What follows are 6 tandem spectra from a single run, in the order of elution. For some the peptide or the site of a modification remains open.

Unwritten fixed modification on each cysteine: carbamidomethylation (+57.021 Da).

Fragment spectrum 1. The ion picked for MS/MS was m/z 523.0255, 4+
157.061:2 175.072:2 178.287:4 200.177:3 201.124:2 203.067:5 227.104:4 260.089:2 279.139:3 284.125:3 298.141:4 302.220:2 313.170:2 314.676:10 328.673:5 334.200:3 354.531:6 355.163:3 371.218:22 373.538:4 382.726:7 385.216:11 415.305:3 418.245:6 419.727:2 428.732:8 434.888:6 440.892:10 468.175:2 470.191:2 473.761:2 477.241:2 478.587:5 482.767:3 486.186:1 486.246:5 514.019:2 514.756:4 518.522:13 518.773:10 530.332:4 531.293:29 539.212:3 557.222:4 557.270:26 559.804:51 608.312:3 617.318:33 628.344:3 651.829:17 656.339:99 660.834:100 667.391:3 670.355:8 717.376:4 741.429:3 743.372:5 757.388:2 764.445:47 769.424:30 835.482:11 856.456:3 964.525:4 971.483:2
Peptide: VERGDVISDGPEAPHDILR(me) - 80%; or VERGDVISDGPEAPHD(me)ILR - 5%
Too few site-determining ions to place the modification firmly.
Peak assignments for the first candidate: 175.072 int(SD-CO) | 201.124 a2 | 203.067 int(SD) | 227.104 int(PE) | 260.089 int(SDG) | 279.139 b5++ | 284.125 int(GPE) | 298.141 int(PEA) | 302.220 y2 | 328.673 b6++ | 334.200 y5++ | 354.531 y9+++ | 355.163 int(GPEA) | 373.538 y10+++ | 382.726 y6++ | 415.305 y3 | 418.245 y7++ | 419.727 b8-H2O++ | 428.732 b8++ | 440.892 y12+++ | 473.761 y8-H2O++ | 477.241 b9-H2O++ | 478.587 y13+++ | 482.767 y8++ | 486.246 b9++ | 514.756 b10++ | 518.522 precursor-H2O++++ | 518.773 precursor-NH3++++ | 530.332 y4 | 531.293 y9++ | 557.270 b5 | 559.804 y10++ | 608.312 y11-H2O++ | 617.318 y11++ | 628.344 a6 | 651.829 y12-H2O++ | 656.339 b6 | 660.834 y12++ | 667.391 y5 | 717.376 y13++ | 741.429 a7 | 764.445 y6 | 769.424 b7 | 835.482 y7 | 856.456 b8 | 964.525 y8 | 971.483 b9

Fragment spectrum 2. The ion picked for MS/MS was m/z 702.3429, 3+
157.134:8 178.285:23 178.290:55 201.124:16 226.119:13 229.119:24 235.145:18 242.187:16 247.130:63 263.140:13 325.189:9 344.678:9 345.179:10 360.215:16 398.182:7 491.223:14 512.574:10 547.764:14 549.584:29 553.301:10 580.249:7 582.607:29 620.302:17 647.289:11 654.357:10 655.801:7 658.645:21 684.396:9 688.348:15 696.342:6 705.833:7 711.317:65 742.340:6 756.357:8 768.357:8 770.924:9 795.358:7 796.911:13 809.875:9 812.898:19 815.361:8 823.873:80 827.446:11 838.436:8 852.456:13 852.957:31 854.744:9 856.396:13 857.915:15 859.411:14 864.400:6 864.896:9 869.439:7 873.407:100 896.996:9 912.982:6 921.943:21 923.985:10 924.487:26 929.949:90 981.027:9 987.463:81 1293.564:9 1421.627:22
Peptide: VYAGN(deam)EHNHAAQQPQVLDI - 40%; or VYAGNEHN(deam)HAAQQPQVLDI - 30%; or VYAGNEHNHAAQ(deam)QPQVLDI - 15%; or something unlisted - 15%
Too few site-determining ions to place the modification firmly.
Peak assignments for the first candidate: 226.119 int(QP) | 229.119 y2-H2O | 235.145 a2 | 247.130 y2 | 263.140 b2 | 325.189 int(PQV) | 360.215 y3 | 553.301 int(PQVLD) | 647.289 b12++ | 684.396 y6 | 696.342 precursor-H2O+++ | 711.317 b13++ | 815.361 b15-NH3++ | 823.873 b15++ | 857.915 y15++ | 864.400 b16-H2O++ | 864.896 b16-NH3++ | 873.407 b16++ | 921.943 y17++ | 929.949 b17++ | 987.463 b18++ | 1293.564 b12 | 1421.627 b13

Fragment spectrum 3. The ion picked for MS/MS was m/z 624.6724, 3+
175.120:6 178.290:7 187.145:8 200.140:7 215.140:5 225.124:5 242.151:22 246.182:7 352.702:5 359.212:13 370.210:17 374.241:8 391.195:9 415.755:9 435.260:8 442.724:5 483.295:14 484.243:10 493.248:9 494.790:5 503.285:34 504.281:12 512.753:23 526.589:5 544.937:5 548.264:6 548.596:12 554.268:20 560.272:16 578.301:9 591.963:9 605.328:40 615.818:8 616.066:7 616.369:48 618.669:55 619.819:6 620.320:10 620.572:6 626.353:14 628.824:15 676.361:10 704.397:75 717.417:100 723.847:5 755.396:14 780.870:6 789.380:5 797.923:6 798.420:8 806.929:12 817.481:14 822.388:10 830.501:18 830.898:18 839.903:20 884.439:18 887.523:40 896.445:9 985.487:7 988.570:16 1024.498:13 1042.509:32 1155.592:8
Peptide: LQQIE(me)EETGLTIEQVK - 85%; or something unlisted - 15%
Peak assignments: 187.145 int(LT-CO) | 215.140 int(LT) | 225.124 b2-NH3 | 242.151 b2 | 246.182 y2 | 359.212 y6++ | 370.210 b3 | 374.241 y3 | 415.755 y7++ | 435.260 y8-H2O++ | 483.295 b4 | 494.790 y9++ | 503.285 y4 | 616.369 y5 | 618.669 precursor-H2O+++ | 626.353 b5 | 717.417 y6 | 755.396 b6 | 806.929 y14-H2O++ | 830.501 y7 | 884.439 b7 | 887.523 y8 | 985.487 b8 | 988.570 y9 | 1024.498 b9-H2O | 1042.509 b9 | 1155.592 b10

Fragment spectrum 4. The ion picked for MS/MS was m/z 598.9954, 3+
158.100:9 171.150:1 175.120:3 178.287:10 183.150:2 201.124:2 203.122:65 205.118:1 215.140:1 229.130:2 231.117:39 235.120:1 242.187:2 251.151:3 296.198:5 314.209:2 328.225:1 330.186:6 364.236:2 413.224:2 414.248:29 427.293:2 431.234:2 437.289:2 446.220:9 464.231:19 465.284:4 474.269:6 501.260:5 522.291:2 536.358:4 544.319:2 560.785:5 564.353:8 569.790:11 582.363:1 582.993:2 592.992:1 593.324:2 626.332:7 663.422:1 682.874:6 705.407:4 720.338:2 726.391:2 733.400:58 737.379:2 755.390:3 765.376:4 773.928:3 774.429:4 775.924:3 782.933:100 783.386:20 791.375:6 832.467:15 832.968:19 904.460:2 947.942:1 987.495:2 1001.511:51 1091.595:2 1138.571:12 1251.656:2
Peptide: unassigned

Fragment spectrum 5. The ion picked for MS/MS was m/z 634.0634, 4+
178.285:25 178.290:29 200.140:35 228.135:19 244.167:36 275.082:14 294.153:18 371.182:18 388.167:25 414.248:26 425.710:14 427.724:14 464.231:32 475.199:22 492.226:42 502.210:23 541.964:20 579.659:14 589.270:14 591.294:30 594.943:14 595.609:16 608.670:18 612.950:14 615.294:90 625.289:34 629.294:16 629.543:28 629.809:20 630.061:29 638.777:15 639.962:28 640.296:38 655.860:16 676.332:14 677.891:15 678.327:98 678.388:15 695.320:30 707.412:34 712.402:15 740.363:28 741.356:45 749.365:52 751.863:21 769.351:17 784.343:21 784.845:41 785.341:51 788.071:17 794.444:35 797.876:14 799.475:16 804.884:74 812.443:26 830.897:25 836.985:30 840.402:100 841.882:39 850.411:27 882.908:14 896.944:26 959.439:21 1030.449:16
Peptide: unassigned

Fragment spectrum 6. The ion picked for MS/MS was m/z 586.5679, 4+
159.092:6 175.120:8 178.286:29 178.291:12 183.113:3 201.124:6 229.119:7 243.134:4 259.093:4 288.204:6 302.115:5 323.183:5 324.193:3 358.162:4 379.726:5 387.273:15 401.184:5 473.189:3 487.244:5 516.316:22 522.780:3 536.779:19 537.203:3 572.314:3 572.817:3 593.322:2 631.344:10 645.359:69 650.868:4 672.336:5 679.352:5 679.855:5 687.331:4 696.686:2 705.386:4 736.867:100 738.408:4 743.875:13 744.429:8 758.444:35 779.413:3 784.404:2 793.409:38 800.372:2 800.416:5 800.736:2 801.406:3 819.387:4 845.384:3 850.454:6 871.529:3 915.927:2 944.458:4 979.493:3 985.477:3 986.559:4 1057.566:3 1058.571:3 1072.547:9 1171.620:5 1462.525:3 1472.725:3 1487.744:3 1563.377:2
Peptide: no reliable match

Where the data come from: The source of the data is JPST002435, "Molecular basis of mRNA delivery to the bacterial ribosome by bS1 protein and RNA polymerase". Sample source (organism): Escherichia coli. The study examines how the 30S ribosomal subunit is recruited to mRNAs by ribosomal protein bS1 and RNA polymerase, combining cryo-EM, single-molecule fluorescence and whole-cell cross-linking mass spectrometry. These runs are peptide size-exclusion fractions of one cross-linked E. coli sample enriched by RNA polymerase (RpoB) pull-down, each injected once or twice. The enzyme used for digestion was trypsin. Acquisition: HCD on Orbitrap Fusion Lumos.